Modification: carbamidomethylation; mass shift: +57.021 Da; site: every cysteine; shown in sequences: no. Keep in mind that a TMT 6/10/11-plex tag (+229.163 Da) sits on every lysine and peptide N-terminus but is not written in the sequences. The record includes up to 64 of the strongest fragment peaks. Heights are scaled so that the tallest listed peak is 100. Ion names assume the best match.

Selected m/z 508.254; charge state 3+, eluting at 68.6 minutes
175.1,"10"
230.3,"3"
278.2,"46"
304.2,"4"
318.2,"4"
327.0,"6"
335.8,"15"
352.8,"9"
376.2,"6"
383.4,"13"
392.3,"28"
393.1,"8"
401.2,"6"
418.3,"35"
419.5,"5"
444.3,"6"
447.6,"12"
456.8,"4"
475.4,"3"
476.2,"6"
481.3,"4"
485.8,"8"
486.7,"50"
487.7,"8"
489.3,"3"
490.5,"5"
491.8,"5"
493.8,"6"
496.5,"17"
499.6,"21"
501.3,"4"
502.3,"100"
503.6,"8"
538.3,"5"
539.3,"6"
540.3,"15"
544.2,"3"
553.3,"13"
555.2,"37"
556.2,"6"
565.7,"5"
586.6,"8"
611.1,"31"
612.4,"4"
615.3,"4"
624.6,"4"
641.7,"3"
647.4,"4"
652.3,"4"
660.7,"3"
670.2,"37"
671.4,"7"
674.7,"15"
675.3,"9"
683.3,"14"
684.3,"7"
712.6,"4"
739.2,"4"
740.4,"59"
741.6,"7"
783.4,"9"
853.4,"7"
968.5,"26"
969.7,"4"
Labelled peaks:
m/z 175.1: y1
m/z 304.2: y2
m/z 418.3: y3
m/z 555.2: y4
m/z 278.2: y4(2+)
m/z 670.2: y5
m/z 335.8: y5(2+)
m/z 783.4: y6
m/z 392.3: y6(2+)
m/z 456.8: y7(2+)
m/z 565.7: y9(2+)
m/z 540.3: b2
m/z 740.4: b4
m/z 853.4: b5
m/z 968.5: b6
m/z 553.3: b7(2+)
m/z 674.7: b9(2+)
m/z 538.3: y4-NH3
m/z 383.4: y6-H2O(2+)
m/z 502.3: precursor-H2O(3+)
m/z 556.2: y4 iso1
m/z 671.4: y5 iso1
m/z 741.6: b4 iso1
m/z 969.7: b6 iso1
Matches:
1. YFAELDHNER, 99%
Modifications: only the fixed ones; Elemental formula: C65[13C]4H100N17[15N]O21; Calculated mass: 1521.7415 Da; Explained intensity: 61%; From protein: Hexosyltransferase (PAPYR_10040, A0ABQ8U6T3); Termini: one end was not made by the enzyme

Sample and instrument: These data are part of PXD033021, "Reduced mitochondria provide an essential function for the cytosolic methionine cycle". The sample comes from Paratrimastix pyriformis. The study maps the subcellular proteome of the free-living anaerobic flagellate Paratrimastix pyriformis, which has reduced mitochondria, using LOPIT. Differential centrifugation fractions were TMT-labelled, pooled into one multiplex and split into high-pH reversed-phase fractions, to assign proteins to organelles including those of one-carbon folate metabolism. Sample details: material: cells; tmt channels: differential centrifugation subcellular fractions (LOPIT). The peptides result from digestion with trypsin. Measured on Orbitrap Fusion (CID). Fragment m/z values are accurate only to about 0.5.